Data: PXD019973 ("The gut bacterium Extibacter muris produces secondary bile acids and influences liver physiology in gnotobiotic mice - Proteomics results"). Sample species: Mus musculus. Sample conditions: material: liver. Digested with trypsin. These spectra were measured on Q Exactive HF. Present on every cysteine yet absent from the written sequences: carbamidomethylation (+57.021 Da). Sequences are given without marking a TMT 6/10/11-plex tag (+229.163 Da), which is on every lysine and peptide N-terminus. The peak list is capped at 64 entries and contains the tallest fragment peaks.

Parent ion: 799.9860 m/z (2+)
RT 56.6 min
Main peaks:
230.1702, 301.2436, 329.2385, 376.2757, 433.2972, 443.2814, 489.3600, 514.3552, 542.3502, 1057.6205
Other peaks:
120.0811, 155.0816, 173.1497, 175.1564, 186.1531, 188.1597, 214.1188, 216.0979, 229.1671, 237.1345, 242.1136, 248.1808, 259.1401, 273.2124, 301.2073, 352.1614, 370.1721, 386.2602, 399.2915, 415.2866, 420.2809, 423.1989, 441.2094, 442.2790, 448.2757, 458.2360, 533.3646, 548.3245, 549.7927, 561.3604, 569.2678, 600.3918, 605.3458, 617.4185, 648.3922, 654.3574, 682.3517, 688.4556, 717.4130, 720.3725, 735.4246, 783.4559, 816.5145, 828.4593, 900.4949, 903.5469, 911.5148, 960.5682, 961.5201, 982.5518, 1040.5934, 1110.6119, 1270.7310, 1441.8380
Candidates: {"VNVPGSQAQLK": "very strong, 99%"}
Molecular formula: C65[13C]8H125N17[15N]2O20; Calculated mass: 1597.9557 Da; Share of listed intensity explained: 74%; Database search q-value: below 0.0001; Protein: Nucleobindin-1 (Nucb1, Q02819); Position in protein: 218-228; Neutral mass: 1597.957 Da; Residues whose order the peaks leave open: none
What each peak is:
whole tag: 230.17
b2: 443.28
a3: 514.36
y8: 1057.62
y1: 376.28
b1: 329.24
b3: 542.35
a1: 301.24
y2: 489.36
y4: 688.46
a2: 415.29
y3: 617.42
int. PGSQAQ: 569.27
int. PGSQ: 370.17
y7: 960.57
int. PGSQA: 441.21
y3-17: 600.39
b7: 911.51
y6: 903.55
y8-17: 1040.59
y10: 1270.73
int. PGS: 242.11
b9: 1110.61
b6: 783.46
b8: 982.55
int. PG: 155.08
y5: 816.51
int. NV: 214.12
int. SQ: 216.10